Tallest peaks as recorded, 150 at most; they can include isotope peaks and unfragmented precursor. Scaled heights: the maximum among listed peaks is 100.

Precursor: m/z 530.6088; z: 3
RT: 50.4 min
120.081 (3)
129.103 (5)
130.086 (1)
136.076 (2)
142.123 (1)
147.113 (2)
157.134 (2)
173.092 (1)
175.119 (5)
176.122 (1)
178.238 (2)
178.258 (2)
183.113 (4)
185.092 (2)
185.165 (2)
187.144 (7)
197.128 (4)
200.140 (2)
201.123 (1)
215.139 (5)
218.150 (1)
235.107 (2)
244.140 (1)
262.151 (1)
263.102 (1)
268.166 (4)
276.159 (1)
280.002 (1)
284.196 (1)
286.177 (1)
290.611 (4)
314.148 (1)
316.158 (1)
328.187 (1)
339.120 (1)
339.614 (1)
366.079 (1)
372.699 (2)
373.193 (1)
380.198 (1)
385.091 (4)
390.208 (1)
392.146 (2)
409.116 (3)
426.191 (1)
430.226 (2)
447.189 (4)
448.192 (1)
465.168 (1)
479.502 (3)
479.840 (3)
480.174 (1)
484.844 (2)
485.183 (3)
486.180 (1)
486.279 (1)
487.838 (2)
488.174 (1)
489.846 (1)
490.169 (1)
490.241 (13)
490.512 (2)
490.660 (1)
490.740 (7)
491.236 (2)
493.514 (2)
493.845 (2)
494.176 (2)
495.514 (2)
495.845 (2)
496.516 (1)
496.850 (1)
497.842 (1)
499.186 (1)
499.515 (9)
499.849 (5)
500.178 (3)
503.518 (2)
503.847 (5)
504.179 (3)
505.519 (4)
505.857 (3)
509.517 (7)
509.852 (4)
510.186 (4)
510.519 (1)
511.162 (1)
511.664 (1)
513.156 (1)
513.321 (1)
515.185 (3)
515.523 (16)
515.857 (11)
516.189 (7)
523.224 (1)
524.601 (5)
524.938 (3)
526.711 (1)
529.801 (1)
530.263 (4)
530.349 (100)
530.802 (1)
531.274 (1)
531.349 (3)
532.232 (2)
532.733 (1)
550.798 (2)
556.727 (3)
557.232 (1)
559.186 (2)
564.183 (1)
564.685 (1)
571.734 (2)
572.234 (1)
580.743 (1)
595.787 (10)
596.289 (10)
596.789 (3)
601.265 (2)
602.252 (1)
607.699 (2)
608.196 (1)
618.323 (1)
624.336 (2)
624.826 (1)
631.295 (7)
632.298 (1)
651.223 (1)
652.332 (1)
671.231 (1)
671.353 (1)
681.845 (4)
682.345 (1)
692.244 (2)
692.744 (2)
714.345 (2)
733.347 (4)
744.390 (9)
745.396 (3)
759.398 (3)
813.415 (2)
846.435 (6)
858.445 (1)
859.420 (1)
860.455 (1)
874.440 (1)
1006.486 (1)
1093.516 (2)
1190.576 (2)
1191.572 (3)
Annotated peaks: 147.113 (y1); 276.159 (y2); 631.295 (y5); 759.398 (y6); 380.198 (y6^2+); 858.445 (y7); 486.279 (y8^2+); 550.798 (y9^2+); 624.336 (y10^2+); 681.845 (y11^2+); 490.241 (b4); 129.103 (y1-H2O); 130.086 (y1-NH3); 601.265 (b5-H2O); 602.252 (b5-NH3); 714.345 (b6-H2O); 813.415 (b7-H2O); 200.140 (a2); 524.601 (precursor-H2O^3+); 120.081 (immonium F); 524.938 (precursor-H2O^3+ iso1); 632.298 (y5 iso1); 682.345 (y11^2+ iso1)
Plausible peptides:
- QVDFELVKPEEEK | 90%
Formula: C71H112N16O25
Monoisotopic mass: 1588.7985 Da
Precursor mass error: +3.8 ppm
Bonds covered: 9 of 12
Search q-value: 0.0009
Observed mass: 1588.805 Da
Order not fixed by the main ion series: Q1-V2, P9-E11

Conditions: Sample: Moorella thermoacetica ATCC 39073. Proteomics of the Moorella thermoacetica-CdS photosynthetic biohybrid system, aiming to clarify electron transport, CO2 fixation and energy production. Sample conditions: strain: ATCC 39073. Enzyme: trypsin. Acquisition details: instrument Orbitrap Fusion Lumos, fragmentation HCD.